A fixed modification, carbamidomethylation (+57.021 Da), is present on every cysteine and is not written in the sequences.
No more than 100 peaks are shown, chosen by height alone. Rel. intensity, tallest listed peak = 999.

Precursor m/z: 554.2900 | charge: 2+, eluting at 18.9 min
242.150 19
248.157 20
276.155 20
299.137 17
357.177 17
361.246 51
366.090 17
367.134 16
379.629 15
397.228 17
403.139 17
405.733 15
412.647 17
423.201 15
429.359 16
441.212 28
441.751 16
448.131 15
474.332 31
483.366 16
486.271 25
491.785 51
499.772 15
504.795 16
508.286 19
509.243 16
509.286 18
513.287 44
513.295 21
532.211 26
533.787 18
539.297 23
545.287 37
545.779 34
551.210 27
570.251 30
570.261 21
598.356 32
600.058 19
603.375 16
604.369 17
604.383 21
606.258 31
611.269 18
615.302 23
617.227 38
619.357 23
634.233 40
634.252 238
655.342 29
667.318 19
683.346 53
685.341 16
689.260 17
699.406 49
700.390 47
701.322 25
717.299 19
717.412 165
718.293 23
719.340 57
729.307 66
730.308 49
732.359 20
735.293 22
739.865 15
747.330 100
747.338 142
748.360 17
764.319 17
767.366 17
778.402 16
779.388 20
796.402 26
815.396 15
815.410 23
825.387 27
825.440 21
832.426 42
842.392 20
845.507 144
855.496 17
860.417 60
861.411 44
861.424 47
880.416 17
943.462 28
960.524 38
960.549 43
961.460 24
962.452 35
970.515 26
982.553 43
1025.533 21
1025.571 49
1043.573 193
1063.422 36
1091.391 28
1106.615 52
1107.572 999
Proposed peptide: M[+15.9949]DKNEILTK
Assignment confidence: firm, 99%
Also possible: none
Modifications: oxidation on M1; Molecular formula: C46H82N12O17S; Calculated mass: 1106.5642 Da; Mass error: +1.2 ppm; Explained intensity: 54%; Precursor neutral mass: 1106.565 Da; Order taken from the database: none
Peak identities: 248.16 is y_2; 361.25 is y_3; 474.33 is y_4; 603.38 is y_5; 717.41 is y_6; 845.51 is y_7; 960.52 is y_8; 634.25 is b_5; 747.34 is b_6; 860.42 is b_7; 961.46 is b_8; 699.41 is y_6-H2O; 700.39 is y_6-NH3; 441.21 is b_4-CH4SO; 570.25 is b_5-CH4SO; 617.23 is b_5-NH3; 842.39 is b_7-H2O; 943.46 is b_8-H2O; 606.26 is a_5; 719.34 is a_6; 832.43 is a_7; 545.29 is precursor-H2O(2+); 545.78 is precursor-NH3(2+); 1107.57 is precursor; 357.18 is int. NEI; 861.42 is b_7 iso1

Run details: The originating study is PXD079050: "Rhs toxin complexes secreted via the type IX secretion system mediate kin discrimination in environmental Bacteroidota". The sample was taken from Chryseobacterium nematophagum. Recorded for this sample: material: culture supernatant (secreted proteins); genotype: wild type; time: overnight culture; extract: TCA precipitation. The protease used was trypsin. The data come from timsTOF HT.